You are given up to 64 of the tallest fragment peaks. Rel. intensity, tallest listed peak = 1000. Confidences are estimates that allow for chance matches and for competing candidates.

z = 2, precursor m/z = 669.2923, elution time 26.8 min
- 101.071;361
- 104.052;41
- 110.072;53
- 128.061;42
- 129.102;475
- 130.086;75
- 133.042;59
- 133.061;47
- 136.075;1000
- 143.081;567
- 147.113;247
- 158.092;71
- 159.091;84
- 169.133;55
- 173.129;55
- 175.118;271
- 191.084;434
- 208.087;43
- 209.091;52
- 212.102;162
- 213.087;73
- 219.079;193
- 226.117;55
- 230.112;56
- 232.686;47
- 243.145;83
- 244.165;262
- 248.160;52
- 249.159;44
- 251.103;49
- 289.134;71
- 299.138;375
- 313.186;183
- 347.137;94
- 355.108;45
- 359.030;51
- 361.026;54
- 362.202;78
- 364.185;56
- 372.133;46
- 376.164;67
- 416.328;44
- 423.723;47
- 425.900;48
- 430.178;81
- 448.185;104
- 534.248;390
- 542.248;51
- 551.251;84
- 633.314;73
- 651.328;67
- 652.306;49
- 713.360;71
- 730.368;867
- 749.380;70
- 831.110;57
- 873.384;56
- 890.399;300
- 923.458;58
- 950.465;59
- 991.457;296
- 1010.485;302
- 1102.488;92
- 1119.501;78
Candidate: SMQTC[Carbamidomethyl]PVGDNTK
Reliability: 0.99
Next best: -
Molecular formula: C52H88N16O21S2
Precursor error: -3.8 ppm
Bond coverage: 9 of 11
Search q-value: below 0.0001
Protein match: LAPTM (MEDL_51357, A0A8S3U591)
Residues: 52-63
Taxon: Mytilus edulis
Precursor neutral mass: 1336.570 Da
Fragment matches:
imm. Q	101.07
imm. M	104.05
y(1)-H2O	129.10
y(1)-NH3	130.09
imm. C(cam)	133.04
y(1)	147.11
a(2)	191.08
b(2)	219.08
y(2)	248.16
b(3)	347.14
y(3)	362.20
b(4)-H2O	430.18
b(4)	448.19
y(5)	534.25
y(10)-H2O++	551.25
y(6)	633.31
y(7)	730.37
y(8)-NH3	873.38
y(8)	890.40
y(9)	991.46
y(10)-NH3	1102.49
y(10)	1119.50

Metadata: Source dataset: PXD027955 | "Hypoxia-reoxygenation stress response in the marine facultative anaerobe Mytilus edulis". Source species: Mytilus edulis. Sample conditions: material: digestive gland mitochondria; extract: phosphoprotein enrichment; treatment: hypoxia-reoxygenation (10 min anoxia, 15 min reoxygenation). The proteins were cleaved with trypsin. The mass spectrometer was Q Exactive.